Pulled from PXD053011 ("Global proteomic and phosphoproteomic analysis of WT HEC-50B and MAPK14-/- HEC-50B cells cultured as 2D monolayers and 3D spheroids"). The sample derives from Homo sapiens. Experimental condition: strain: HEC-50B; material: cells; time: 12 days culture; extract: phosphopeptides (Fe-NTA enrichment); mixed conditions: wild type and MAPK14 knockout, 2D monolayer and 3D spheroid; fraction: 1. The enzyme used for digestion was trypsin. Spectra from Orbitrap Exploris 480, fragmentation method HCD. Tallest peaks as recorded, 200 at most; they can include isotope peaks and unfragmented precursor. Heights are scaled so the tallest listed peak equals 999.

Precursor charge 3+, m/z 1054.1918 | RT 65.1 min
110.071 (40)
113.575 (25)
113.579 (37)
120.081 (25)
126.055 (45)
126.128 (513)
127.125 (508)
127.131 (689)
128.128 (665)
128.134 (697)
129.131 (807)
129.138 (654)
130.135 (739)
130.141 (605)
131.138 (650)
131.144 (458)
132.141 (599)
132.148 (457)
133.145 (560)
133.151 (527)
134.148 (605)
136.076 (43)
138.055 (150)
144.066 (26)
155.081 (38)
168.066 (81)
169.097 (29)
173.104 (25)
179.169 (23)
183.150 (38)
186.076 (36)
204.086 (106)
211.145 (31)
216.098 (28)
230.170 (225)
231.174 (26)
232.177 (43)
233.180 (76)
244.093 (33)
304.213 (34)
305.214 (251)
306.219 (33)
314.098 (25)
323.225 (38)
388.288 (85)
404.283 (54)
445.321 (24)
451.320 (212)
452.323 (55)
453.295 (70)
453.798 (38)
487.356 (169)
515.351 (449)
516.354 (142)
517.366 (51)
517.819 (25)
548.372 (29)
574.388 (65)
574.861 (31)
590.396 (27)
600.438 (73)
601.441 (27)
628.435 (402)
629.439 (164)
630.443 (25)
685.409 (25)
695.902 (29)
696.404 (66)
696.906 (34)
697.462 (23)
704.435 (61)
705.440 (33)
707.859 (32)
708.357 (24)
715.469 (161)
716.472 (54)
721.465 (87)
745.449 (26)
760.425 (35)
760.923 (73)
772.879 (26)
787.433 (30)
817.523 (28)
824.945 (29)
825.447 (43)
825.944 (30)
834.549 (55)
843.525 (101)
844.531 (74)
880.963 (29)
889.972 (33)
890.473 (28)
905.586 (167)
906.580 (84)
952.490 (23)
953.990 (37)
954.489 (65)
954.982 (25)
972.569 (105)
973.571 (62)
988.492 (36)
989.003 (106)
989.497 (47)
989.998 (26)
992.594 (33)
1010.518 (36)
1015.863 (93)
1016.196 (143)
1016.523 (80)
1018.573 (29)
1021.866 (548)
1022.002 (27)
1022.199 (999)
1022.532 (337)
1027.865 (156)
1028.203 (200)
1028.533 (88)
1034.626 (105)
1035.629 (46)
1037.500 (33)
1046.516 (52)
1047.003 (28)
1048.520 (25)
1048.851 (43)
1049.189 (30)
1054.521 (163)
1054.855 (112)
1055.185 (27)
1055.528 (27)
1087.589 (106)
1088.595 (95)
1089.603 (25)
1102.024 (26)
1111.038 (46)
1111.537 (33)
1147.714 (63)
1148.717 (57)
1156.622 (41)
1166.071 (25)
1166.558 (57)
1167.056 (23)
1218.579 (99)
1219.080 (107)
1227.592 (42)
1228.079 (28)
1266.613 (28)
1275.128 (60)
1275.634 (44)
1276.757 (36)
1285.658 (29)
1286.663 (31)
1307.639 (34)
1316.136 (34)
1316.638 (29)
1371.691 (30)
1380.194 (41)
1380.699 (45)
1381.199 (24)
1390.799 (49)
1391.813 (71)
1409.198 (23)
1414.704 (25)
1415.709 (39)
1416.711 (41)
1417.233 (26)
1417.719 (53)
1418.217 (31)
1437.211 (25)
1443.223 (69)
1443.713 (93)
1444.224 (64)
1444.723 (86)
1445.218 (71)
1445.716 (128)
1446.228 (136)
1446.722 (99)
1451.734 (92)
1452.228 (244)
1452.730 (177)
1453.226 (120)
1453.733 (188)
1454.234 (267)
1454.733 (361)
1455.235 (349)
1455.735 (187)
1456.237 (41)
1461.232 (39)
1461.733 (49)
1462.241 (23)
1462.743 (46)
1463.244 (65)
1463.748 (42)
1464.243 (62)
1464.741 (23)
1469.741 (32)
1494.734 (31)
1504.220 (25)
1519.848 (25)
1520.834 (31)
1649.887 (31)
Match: (tmtpro)-PLLSQEDS(ph)EEEENELEAINRK(tmtpro) (confidence 99%)
PTMs: a TMTpro tag on the N-terminus, phosphorylation on S8 and a TMTpro tag on K21
Chemical formula: C118[13C]14H217N30[15N]4O52P
Precursor mass error: +2.1 ppm
Explained intensity: 59%
Bonds covered: 18 of 20
Neutral mass: 3159.554 Da
Order not shown by the fragments: P1-L2
Assigned peaks: 451.320 is y1+, 304.213 is y2++, 721.465 is y3+, 834.549 is y4+, 905.586 is y5+, 453.295 is y5++, 1034.626 is y6+, 517.819 is y6++, 1147.714 is y7+, 1276.757 is y8+, 1390.799 is y9+, 695.902 is y9++, 1519.848 is y10+, 760.425 is y10++, 824.945 is y11++, 953.990 is y13++, 515.351 is b2+, 628.435 is b3+, 715.469 is b4+, 843.525 is b5+, 972.569 is b6+, 1087.589 is b7+, 590.396 is y2-NH3+, 704.435 is y3-NH3+, 817.523 is y4-NH3+, 988.492 is y14-H3PO4++, 697.462 is b4-H2O+, 1156.622 is b8-H3PO4+, 1285.658 is b9-H3PO4+, 1414.704 is b10-H3PO4+, 487.356 is a2+, 600.438 is a3+, 1048.520 is p-NH3+++, 305.214 is tag ion, 126.128 is reporter, 127.125 is reporter, 127.131 is reporter, 128.128 is reporter, 128.134 is reporter, 129.131 is reporter, 129.138 is reporter, 130.135 is reporter, 130.141 is reporter, 131.138 is reporter, 131.144 is reporter, 132.141 is reporter, 132.148 is reporter, 133.145 is reporter, 133.151 is reporter, 134.148 is reporter, 306.219 is tag ion 13C, 452.323 is y1+ 13C, 453.798 is y5++ 13C, 516.354 is b2+ 13C, 601.441 is a3+ 13C, 629.439 is b3+ 13C, 630.443 is b3+ 13C2, 705.440 is y3-NH3+ 13C, 716.472 is b4+ 13C, 825.447 is y11++ 13C, 825.944 is y11++ 13C2, 844.531 is b5+ 13C, 954.489 is y13++ 13C, 973.571 is b6+ 13C, 1035.629 is y6+ 13C, 1048.851 is p-NH3+++ 13C, 1049.189 is p-NH3+++ 13C2, 1088.595 is b7+ 13C, 1089.603 is b7+ 13C2, 1148.717 is y7+ 13C, 1286.663 is b9-H3PO4+ 13C, 1391.813 is y9+ 13C, 1415.709 is b10-H3PO4+ 13C, 1416.711 is b10-H3PO4+ 13C2, 1417.719 is b10-H3PO4+ 13C3